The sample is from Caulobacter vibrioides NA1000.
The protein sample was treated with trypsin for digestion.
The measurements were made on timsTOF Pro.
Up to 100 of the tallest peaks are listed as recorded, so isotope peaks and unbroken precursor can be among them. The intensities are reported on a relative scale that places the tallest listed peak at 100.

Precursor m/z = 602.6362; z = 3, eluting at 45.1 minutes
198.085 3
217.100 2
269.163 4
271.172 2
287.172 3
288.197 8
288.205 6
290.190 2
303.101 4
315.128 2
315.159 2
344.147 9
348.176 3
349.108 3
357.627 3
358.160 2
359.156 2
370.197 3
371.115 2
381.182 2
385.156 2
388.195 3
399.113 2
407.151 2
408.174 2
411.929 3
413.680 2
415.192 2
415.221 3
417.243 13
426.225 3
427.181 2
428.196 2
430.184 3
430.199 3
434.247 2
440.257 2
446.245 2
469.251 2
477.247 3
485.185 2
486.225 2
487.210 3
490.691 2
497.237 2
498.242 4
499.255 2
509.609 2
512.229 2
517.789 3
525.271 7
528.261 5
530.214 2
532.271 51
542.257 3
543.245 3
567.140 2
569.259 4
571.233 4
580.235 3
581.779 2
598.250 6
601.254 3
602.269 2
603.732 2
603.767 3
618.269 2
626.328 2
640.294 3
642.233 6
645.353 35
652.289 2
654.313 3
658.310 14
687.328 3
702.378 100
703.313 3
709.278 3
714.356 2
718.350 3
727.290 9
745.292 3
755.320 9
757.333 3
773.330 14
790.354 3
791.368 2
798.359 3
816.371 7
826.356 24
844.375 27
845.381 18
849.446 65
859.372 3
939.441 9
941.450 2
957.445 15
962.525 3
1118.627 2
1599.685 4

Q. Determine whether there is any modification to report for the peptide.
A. No, nothing to report.

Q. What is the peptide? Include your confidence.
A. AGSVDLDDAIFGIDEIR
Probability correct: 99%

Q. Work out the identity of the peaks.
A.
b3-H2O 198.085
y2-NH3 271.172
y2 288.205
DLD internal 344.147
IDE internal 358.160
GSVD internal 359.156
SVDL internal 415.221
y3 417.243
b5 430.199
b6-H2O 525.271
y4 532.271
b7-H2O 640.294
y5 645.353
b7 658.310
y6 702.378
b8-H2O 755.320
b8 773.330
a9 816.371
b9-H2O 826.356
b9 844.375
b9 isotope 845.381
y7 849.446
b10-H2O 939.441
b10 957.445
y8 962.525

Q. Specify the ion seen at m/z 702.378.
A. Peak m/z 702.378 -> y6: the last 6 residues (GIDEIR), charge 1+.

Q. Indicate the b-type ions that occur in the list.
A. b5, b7, b8, b9 and b10.

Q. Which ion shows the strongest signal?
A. It is y6 at m/z 702.378: the last 6 residues (GIDEIR), charge 1+.

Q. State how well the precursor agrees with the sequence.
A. Since the calculated m/z is 602.6354, the error works out to +1.4 ppm.